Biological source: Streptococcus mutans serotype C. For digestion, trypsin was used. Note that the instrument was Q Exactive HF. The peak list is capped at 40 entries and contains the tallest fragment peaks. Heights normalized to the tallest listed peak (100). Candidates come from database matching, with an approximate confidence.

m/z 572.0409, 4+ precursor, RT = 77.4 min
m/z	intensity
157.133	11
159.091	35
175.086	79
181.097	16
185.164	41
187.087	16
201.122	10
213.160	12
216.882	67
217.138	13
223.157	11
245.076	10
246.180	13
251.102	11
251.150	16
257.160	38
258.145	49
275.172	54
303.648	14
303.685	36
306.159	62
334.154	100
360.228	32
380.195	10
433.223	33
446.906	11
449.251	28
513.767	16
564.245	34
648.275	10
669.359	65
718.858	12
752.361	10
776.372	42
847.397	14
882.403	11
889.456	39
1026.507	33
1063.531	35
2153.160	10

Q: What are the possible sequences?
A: FWVLGDETPTIHLKEEDQK (confident)

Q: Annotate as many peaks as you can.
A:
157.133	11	none
159.091	35	immonium W
175.086	79	none
181.097	16	none
185.164	41	internal-VL-CO
187.087	16	y3-NH3²⁺
201.122	10	none
213.160	12	internal-VL
216.882	67	none
217.138	13	none
223.157	11	none
245.076	10	internal-DE
246.180	13	none
251.102	11	none
251.150	16	internal-IH
257.160	38	y2-H2O
258.145	49	y2-NH3
275.172	54	y2
303.648	14	none
303.685	36	none
306.159	62	a2
334.154	100	b2
360.228	32	none
380.195	10	none
433.223	33	b3
446.906	11	none
449.251	28	internal-PTIH
513.767	16	y8²⁺
564.245	34	none
648.275	10	y5
669.359	65	y11²⁺
718.858	12	none
752.361	10	none
776.372	42	y6
847.397	14	b7
882.403	11	none
889.456	39	y7
1026.507	33	y8
1063.531	35	none
2153.160	10	none

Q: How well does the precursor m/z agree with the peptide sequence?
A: Error -1.3 ppm vs. calculated m/z 572.0417.

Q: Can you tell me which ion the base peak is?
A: That's b2 at m/z 334.154, in other words the first 2 residues (FW), charge 1+.